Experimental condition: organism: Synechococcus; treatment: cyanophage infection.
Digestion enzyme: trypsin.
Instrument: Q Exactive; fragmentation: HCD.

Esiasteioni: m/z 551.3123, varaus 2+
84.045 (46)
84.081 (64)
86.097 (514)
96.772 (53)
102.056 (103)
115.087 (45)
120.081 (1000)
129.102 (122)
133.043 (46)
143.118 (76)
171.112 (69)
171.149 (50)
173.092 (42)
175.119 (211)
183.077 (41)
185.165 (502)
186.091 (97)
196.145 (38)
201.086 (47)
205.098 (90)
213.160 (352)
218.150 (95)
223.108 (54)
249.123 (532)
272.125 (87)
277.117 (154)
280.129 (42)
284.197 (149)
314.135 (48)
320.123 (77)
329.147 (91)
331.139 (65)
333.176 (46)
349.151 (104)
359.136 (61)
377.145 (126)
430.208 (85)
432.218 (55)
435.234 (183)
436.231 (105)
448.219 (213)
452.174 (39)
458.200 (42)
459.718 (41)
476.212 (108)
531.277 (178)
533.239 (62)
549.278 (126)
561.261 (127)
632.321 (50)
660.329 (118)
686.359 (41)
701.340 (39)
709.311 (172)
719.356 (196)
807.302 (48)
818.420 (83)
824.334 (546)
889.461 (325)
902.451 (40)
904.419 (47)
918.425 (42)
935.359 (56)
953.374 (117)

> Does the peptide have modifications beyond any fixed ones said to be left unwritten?
Yes, specifically deamidation on N9.

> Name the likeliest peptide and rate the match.
1. IVAVSTPTN(deam)AK | 98%

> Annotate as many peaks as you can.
{"y2 +AK": 218.150, "y3 +N(deam)": 333.176, "y5 +PT": 531.277, "y6 +T": 632.321, "y7 +S": 719.356, "y8 +V": 818.420, "y9 +A": 889.461, "b2 +IV": 213.160, "b3 +A": 284.197, "y1-H2O": 129.102, "y7-H2O": 701.340, "y9-H2O^2+": 436.231, "a2": 185.165, "int(PTN(deam))": 314.135, "K-NH3 immonium": 84.081, "L/I immonium": 86.097}

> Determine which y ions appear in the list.
y2, y3, y5, y6, y7, y8 and y9.

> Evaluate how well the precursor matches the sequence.
The error is +2.1 ppm, given a calculated m/z of 551.3111.